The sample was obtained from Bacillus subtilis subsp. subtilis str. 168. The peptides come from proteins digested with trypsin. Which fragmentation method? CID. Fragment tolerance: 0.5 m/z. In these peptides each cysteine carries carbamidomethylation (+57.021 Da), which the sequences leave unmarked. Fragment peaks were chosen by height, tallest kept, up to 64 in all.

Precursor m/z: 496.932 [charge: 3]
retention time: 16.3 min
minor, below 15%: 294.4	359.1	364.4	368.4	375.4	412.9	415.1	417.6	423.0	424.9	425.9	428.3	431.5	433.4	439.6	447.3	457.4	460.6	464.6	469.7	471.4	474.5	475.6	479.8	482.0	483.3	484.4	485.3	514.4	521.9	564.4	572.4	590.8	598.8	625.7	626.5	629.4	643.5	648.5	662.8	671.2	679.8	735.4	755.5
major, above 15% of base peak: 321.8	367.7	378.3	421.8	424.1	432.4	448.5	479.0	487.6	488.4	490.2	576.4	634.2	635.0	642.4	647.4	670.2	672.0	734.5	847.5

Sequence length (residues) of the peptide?
Residue count: 13.

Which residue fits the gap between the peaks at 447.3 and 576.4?
The spacing comes out at 129.1. That corresponds to glutamate (E), residue mass 129.0.

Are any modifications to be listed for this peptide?
The answer is yes: oxidation on M1.

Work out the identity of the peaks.
447.3 = y4, 576.4 = y5 +E, 647.4 = y6 +A, 734.5 = y7 +S, 367.7 = y7²⁺, 847.5 = y8 +I, 424.1 = y8²⁺, 514.4 = b4, 642.4 = b5 +Q, 321.8 = b5²⁺, 755.5 = b6 +I, 378.3 = b6²⁺, 421.8 = b7²⁺ +S, 457.4 = b8²⁺ +A, 521.9 = b9²⁺ +E, 572.4 = b10²⁺ +T, 412.9 = b7-H2O²⁺, 643.5 = b5 13C, 648.5 = y6 13C, 735.4 = y7 13C

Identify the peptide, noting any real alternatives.
1. M(+15.99)RPLQISAETAQK (prob. 99%)

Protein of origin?
Uncharacterized protein YycC (yycC, P37481), residues 1 to 13.

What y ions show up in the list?
y4, y5, y6, y7 and y8.

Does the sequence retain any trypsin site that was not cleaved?
Missed cleavages: none.

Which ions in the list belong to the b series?
b4, b5, b6, b7, b8, b9 and b10.